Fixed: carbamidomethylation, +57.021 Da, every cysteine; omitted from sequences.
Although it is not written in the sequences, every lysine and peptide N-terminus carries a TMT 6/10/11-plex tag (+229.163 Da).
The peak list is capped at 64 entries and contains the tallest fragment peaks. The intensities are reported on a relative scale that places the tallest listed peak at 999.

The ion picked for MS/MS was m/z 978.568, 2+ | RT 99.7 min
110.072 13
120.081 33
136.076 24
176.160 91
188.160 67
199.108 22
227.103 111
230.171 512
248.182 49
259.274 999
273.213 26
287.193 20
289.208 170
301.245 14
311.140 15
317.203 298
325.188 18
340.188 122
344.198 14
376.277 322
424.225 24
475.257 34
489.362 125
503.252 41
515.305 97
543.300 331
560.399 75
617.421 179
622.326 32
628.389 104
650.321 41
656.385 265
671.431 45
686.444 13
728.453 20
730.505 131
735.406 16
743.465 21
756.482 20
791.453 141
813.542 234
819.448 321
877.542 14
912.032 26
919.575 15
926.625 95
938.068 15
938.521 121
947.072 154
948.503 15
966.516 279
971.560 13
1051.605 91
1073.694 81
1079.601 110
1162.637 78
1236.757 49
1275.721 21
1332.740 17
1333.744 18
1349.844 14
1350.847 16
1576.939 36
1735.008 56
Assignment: SPELYFIM[Oxidation]LGAIK
Chance of being right: 0.99
PTMs: oxidation on M8
Formula: C87[13C]8H152N16[15N]2O23S
Calculated monoisotopic mass: 1955.1208 Da
Matched intensity: 72%
Cleavages seen: 11 of 12
Protein match: Acetyl-coenzyme A synthetase (acsA, P39062)
Protein positions: 109-121
Observed mass: 1955.121 Da
Residues whose order the peaks leave open: P2-E3
Peak assignments: 230.171 [intact tag], 543.300 [b3], 376.277 [y1], 819.448 [b5], 317.203 [b1], 966.516 [b6], 656.385 [b4], 813.542 [y6-CH4SO], 617.421 [y4], 289.208 [a1], 791.453 [a5], 730.505 [y5], 489.362 [y2], 340.188 [int PEL], 938.521 [a6], 227.103 [int PE], 1079.601 [b7], 628.389 [a4], 515.305 [a3], 926.625 [y7-CH4SO], 1051.605 [a7], 1073.694 [y8-CH4SO], 1162.637 [b8-CH4SO], 560.399 [y3], 1236.757 [y9-CH4SO], 503.252 [int PELY], 650.321 [int PELYF], 120.081 [immonium F], 136.076 [immonium Y], 424.225 [int LYF], 199.108 [int PE-CO], 1275.721 [b9-CH4SO], 1333.744 [b10-CH4SO isotope], 1332.740 [b10-CH4SO], 1350.847 [y10-CH4SO isotope], 311.140 [int YF], 948.503 [b6-H2O], 877.542 [y6], 1349.844 [y10-CH4SO]

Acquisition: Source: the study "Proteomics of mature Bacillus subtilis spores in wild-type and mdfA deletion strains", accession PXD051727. Sampled organism(s): Bacillus subtilis PY79. Sample conditions: strain: PY79; material: mature spores; extract: high pH reversed-phase peptide fraction; fraction: 7. The proteins were cleaved with trypsin. The instrument was Orbitrap Fusion.